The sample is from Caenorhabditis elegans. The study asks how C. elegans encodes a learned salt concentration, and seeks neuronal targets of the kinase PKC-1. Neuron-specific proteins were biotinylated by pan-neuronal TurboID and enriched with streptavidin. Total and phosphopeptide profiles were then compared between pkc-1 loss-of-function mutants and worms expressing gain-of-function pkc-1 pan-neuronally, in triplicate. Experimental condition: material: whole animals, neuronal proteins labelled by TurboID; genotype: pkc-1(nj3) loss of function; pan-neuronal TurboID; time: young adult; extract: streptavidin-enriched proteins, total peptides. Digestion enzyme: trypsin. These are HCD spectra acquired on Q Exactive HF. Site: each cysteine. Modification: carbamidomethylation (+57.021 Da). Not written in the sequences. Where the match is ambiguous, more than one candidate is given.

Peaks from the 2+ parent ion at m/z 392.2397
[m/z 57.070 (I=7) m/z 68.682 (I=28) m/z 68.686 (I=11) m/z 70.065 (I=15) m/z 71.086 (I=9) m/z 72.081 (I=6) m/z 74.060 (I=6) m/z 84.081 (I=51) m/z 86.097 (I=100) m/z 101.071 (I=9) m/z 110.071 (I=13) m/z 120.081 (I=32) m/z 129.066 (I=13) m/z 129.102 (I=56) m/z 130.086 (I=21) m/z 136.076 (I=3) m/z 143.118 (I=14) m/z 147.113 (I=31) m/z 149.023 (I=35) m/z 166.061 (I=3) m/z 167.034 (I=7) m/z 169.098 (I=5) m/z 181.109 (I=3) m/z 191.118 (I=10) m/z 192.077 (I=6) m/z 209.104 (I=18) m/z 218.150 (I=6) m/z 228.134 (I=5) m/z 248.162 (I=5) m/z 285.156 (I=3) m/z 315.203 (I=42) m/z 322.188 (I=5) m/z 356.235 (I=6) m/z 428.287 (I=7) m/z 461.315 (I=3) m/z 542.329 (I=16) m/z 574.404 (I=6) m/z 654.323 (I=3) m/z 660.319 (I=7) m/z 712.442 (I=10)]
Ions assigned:
147.113	y1+
218.150	y2+
315.203	y3+
428.287	y4+
542.329	y5+
712.442	y7+
129.066	b2+
129.102	y1-H2O+
130.086	y1-NH3+
101.071	a2+
169.098	PA internal
228.134	LN internal
285.156	GLN internal
70.065	imm(P)
84.081	imm(K-NH3)
86.097	imm(L/I)
Best candidate: AGLNLPAK
Probability: 0.99
Formula: C35H62N10O10
Calculated monoisotopic mass: 782.4650 Da
Precursor error: -0.2 ppm
Share of listed intensity explained: 61%
Cleavages seen: 7 of 7
From protein: ATP-dependent RNA helicase cgh-1 (cgh-1, Q95YF3)
Location: 21-28
Taxon: Caenorhabditis elegans
Neutral mass: 782.465 Da